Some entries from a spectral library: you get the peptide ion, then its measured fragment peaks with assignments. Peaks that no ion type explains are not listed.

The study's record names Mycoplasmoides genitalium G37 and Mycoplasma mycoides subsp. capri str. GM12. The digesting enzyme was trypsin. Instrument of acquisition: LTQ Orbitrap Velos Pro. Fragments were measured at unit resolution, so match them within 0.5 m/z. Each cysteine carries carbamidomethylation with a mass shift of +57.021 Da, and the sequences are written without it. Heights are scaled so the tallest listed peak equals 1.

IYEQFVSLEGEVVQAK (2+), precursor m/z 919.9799
445.4 (0.09) [y4]
730.7 (0.62) [y7]
731.7 (0.09) [y7 M+1]
780.5 (0.37) [b6]
849.6 (0.08) [b7-H2O]
859.7 (0.56) [y8]
863.8 (0.19) [y15^2+]
867.7 (0.08) [b7]
954.8 (0.10) [y9-H2O]
972.8 (0.34) [y9]
973.8 (0.11) [y9 M+1]
980.8 (0.10) [b8]
1059.8 (1.00) [y10]
1060.8 (0.34) [y10 M+1]
1109.8 (0.41) [b9]
1158.9 (0.31) [y11]
1296.0 (0.12) [b11]
1305.9 (0.17) [y12]
1307.1 (0.14) [y12 M+1]
1395.0 (0.24) [b12]
1494.1 (0.25) [b13]
1494.9 (0.13) [b13 M+1]
1622.2 (0.21) [b14]
1623.1 (0.09) [b14 M+1]
Confidence: 99%

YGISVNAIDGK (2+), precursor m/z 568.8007
319.2 (0.09) [y3]
421.3 (0.05) [b4]
432.3 (0.04) [y4]
458.9 (0.17) [y9^2+]
502.4 (0.09) [b5-H2O]
520.4 (0.08) [b5]
617.5 (0.37) [y6]
618.5 (0.12) [y6 M+1]
677.5 (0.05) [a7]
705.6 (0.06) [b7]
716.5 (0.22) [y7]
717.5 (0.05) [y7 M+1]
803.6 (1.00) [y8]
818.7 (0.04) [b8]
916.7 (0.15) [y9]
917.7 (0.05) [y9 M+1]
933.6 (0.11) [b9]
973.7 (0.12) [y10]
Confidence: 99%

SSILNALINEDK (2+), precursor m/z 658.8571
270.1 (0.21) [b3-H2O]
505.3 (0.65) [y4]
569.3 (0.21) [b6-NH3]
586.3 (0.26) [b6]
618.3 (0.48) [y5]
682.4 (0.18) [b7-NH3]
731.4 (0.57) [y6]
794.5 (0.20) [b8-H2O]
802.4 (0.92) [y7]
812.6 (0.27) [b8]
909.5 (0.18) [b9-NH3]
916.5 (1.00) [y8]
1029.5 (0.66) [y9]
1142.7 (0.47) [y10]
Confidence: 99%